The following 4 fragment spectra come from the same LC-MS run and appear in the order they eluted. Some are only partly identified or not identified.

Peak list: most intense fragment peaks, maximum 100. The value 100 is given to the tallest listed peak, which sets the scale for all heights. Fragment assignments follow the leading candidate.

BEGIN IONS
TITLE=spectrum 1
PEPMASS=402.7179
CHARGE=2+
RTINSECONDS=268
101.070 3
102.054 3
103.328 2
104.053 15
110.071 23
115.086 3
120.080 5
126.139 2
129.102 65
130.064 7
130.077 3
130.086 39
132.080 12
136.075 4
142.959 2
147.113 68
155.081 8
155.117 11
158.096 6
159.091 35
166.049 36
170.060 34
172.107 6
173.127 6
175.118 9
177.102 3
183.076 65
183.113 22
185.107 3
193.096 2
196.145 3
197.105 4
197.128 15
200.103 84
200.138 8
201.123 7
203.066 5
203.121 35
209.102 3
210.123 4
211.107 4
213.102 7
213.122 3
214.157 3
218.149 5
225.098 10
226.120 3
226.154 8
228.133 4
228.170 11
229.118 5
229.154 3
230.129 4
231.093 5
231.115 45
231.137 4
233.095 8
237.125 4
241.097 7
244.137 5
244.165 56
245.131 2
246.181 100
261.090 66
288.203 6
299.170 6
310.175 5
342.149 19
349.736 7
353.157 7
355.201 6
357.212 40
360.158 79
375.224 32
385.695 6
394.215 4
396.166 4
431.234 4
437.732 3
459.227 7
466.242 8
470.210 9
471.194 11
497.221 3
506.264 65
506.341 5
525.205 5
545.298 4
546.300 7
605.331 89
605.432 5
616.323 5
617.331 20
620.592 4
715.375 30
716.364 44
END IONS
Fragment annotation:
246.181: y2
605.331: y5
200.103: b2
360.158: int(VME)
147.113: y1
261.090: int(ME)
183.076: b2-NH3
129.102: y1-H2O
506.264: y4
231.115: int(VM)
716.364: y6-NH3
357.212: y3-H2O
130.086: y1-NH3
203.121: int(VM-CO)
375.224: y3
715.375: y6-H2O
342.149: int(VME-H2O)
104.053: immonium M
228.170: y2-H2O
233.095: int(ME-CO)
200.138: int(QV-CO)
201.123: int(EV-CO)
459.227: int(VMEV)
172.107: a2
299.170: b3
229.118: int(EV)
228.133: int(QV)
211.107: int(EV-H2O)
101.070: immonium Q
102.054: immonium E
229.154: y2-NH3
Matches:
* AQVMEVK - moderate, 75%
* another sequence or form - very low, 25%

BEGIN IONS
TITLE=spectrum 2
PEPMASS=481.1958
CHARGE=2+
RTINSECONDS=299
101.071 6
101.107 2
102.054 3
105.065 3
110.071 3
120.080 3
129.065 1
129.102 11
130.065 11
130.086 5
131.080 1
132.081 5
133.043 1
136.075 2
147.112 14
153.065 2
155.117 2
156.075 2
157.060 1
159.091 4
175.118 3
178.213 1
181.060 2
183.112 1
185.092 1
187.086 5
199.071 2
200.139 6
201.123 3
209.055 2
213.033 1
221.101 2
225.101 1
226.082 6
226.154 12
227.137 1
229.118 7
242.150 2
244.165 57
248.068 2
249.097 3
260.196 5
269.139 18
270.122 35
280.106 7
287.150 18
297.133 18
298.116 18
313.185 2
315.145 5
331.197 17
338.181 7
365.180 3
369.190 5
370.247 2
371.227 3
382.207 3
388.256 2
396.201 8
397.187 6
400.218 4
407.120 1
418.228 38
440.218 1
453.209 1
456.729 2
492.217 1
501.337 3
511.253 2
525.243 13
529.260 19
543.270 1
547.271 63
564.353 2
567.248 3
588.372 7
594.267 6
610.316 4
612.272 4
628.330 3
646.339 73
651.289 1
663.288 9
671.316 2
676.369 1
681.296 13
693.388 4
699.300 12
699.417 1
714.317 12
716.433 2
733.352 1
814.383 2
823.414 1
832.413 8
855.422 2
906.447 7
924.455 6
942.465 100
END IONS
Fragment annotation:
714.317: y5
338.181: y2
175.118: y1
120.080: immonium F
567.248: y4
136.075: immonium Y
248.068: b2
133.043: immonium C(cam)
453.209: y3
Matches:
* SC(+57.02)FNDYR - low, 55%
* another sequence or form - low, 45%
Looks chimeric with: QWVESSPK (2+), giving y1 147.112, y2 244.165, b2 315.145, y3 331.197, y4 418.228, y5 547.271, y6 646.339, y7 832.413

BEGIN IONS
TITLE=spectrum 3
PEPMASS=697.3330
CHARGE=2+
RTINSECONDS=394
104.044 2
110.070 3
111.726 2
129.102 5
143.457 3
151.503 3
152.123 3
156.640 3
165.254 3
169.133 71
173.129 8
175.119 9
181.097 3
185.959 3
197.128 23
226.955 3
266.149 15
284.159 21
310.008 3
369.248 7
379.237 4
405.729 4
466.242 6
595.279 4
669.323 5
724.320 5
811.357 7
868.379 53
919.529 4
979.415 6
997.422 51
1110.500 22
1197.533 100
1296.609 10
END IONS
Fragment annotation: no ion series assigned
Matches: unassigned

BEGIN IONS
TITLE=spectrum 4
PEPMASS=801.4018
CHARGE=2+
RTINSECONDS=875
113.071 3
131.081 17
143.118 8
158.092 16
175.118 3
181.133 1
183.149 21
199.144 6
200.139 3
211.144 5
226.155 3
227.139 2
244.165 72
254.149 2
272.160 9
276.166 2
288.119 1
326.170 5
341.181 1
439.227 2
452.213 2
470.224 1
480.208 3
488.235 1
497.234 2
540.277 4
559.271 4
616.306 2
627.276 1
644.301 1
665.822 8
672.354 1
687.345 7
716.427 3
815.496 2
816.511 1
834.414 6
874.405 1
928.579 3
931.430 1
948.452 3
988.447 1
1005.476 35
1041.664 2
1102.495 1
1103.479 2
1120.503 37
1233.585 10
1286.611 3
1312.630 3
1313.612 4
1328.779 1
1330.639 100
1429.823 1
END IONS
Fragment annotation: no ion series assigned
Matches: unidentified

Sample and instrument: For digestion, trypsin was used. Mass spectrometer used: Orbitrap Fusion Lumos.